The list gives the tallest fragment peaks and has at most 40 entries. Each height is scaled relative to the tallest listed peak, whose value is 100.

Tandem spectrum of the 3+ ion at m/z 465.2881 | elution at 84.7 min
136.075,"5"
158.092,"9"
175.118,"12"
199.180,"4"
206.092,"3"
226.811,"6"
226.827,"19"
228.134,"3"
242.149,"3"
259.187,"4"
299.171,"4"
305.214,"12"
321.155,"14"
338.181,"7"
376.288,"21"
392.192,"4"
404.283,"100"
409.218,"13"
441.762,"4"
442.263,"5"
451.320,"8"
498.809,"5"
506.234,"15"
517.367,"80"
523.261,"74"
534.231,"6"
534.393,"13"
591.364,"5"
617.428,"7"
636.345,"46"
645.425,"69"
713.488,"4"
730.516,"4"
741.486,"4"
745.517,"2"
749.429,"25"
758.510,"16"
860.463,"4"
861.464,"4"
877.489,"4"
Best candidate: (tmtpro)-VLQLINAYR (0.99)
PTMs: a TMTpro tag on the N-terminus
Formula: C58[13C]7H109N15[15N]2O16
Calculated mass: 1392.8414 Da
Bond coverage: 8 of 8
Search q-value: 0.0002
Order not shown by the fragments: none
Fragment ions:
136.08  Imm-Y
158.09  y1-NH3
175.12  y1
228.13  int IN
242.15  int LQ
299.17  int INA
305.21  cleaved tag
321.16  y2-NH3
338.18  y2
376.29  a1
392.19  y3-NH3
404.28  b1
409.22  y3
506.23  y4-NH3
517.37  b2
523.26  y4
617.43  a3
636.35  y5
645.43  b3
730.52  a4
741.49  b4-NH3
749.43  y6
758.51  b4
860.46  y7-NH3
861.46  y7-NH3 iso1
877.49  y7

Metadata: The peptides come from proteins digested with trypsin. For these measurements the instrument was Orbitrap Fusion Lumos.